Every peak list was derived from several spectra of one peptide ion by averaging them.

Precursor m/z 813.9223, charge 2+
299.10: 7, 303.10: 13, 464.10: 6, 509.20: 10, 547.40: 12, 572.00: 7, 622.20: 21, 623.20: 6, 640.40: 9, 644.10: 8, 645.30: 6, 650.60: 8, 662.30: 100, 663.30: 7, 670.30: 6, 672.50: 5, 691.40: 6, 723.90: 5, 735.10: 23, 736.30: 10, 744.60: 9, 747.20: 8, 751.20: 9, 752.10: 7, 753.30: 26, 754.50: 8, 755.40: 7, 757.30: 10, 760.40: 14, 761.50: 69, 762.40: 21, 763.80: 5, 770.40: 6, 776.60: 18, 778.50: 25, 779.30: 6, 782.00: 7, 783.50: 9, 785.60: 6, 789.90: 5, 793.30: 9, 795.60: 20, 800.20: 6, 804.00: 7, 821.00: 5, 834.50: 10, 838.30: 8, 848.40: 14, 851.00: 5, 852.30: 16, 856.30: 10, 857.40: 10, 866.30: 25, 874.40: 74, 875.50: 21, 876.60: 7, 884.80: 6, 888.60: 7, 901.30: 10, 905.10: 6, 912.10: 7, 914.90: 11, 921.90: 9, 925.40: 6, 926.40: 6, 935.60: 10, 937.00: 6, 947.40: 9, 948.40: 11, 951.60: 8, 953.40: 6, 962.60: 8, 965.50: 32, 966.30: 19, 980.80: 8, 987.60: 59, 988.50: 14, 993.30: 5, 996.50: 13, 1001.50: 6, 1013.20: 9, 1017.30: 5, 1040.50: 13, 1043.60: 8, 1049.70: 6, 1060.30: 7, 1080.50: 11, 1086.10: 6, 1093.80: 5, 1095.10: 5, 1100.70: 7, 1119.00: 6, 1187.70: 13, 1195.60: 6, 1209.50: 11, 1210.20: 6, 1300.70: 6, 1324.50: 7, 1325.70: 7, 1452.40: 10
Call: YYLSLILVDEDQR [confident, 99%]
Chemical formula: C74H115N17O24 | Share of listed intensity explained: 51% | Cleavages seen: 10 of 12 | Source protein: Vacuolar protein sorting-associated protein 26 (vps26, Q10243) | Species: Schizosaccharomyces pombe | Order not fixed by the main ion series: Q12-R13
Fragment assignments: 299.10 is a2, 303.10 is y2, 509.20 is b4-H2O, 547.40 is y4, 622.20 is b5-H2O, 623.20 is b5-H2O iso1, 640.40 is b5, 662.30 is y5, 663.30 is y5 iso1, 753.30 is b6, 761.50 is y6, 762.40 is y6 iso1, 848.40 is b7-H2O, 856.30 is y7-H2O, 857.40 is y7-NH3, 866.30 is b7, 874.40 is y7, 875.50 is y7 iso1, 947.40 is b8-H2O, 965.50 is b8, 987.60 is y8, 988.50 is y8 iso1, 1080.50 is b9, 1100.70 is y9, 1187.70 is y10, 1209.50 is b10, 1300.70 is y11, 1324.50 is b11, 1325.70 is b11 iso1

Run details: Organism of origin: Schizosaccharomyces pombe. Fragmentation method: CID. The fragment scans are low resolution (about ±0.5 m/z).